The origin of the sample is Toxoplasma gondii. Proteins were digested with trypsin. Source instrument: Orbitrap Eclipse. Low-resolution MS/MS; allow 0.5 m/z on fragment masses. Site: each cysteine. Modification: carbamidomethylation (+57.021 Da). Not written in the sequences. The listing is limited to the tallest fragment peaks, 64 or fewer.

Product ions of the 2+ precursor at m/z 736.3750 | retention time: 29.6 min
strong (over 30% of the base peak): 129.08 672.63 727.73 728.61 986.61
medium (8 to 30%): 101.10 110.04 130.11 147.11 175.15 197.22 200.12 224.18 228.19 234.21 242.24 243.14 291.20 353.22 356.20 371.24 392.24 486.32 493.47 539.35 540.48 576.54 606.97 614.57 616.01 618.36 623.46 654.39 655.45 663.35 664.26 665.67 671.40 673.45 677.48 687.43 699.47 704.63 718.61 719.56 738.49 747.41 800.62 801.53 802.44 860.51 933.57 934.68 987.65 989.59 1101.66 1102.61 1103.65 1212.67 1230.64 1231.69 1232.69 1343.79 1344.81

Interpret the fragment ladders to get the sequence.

Since the precursor at m/z 736.3750 has charge 2+, its neutral mass is 1470.735 Da.

Reading the y ions from the C-terminus, with water plus a proton (19.018) as the start:
y1 147.11: +128.09 = K/Q
y2 234.21: +87.10 = S
y3 291.20: +56.99 = G
y4 392.24: +101.04 = T
y5 539.35: +147.11 = F
y6 654.39: +115.04 = D
y(n) 986.61: +332.22 = a gap that this step does not resolve
y(n) 1101.66: +115.05 = D
y(n) 1230.64: +128.98 = E
y(n) 1343.79: +113.15 = L/I
What remains between the final y ion and the whole peptide (MH+)? 127.95 = K/Q

b series, reading in from the N-terminus, initial value a proton (1.007):
b2 242.24: +241.23 = a gap consistent with K/Q + L/I
b3 371.24: +129.00 = E
b4 486.32: +115.08 = D
b6 671.40: +185.08 = a gap consistent with A + N, or G + K/Q
b8 933.57: +262.17 = a gap consistent with D + F, or D + M(+15.99), or M + M, or V + Y

From b 671.40, y 654.39 and the neutral mass: 146.96 = F

These steps get as far as (K/Q)LED{185.08}FDFTGS(K/Q), leaving the gaps open. Mass does not tell L from I, so L stands for either.

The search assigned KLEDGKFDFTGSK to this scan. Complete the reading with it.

Gap 185.08 -> GK (185.116)
Peptide mass: 1470.735 Da (calculated).

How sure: almost certain
Fragment annotation: 147.11 y1; 234.21 y2; 291.20 y3; 392.24 y4; 539.35 y5; 654.39 y6; 986.61 y9; 1101.66 y10; 1230.64 y11; 616.01 y11++; 1343.79 y12; 672.63 y12++; 242.24 b2; 371.24 b3; 486.32 b4; 671.40 b6; 933.57 b8; 129.08 y1-H2O; 1212.67 y11-H2O; 224.18 b2-H2O; 353.22 b3-H2O; 101.10 a1; 663.35 b12++ or y12-H2O++; 801.53 y7 or b7-NH3; 727.73 precursor-H2O++; 540.48 y5 13C; 655.45 y6 13C; 934.68 b8 13C; 987.65 y9 13C; 1102.61 y10 13C; 1231.69 y11 13C; 1344.81 y12 13C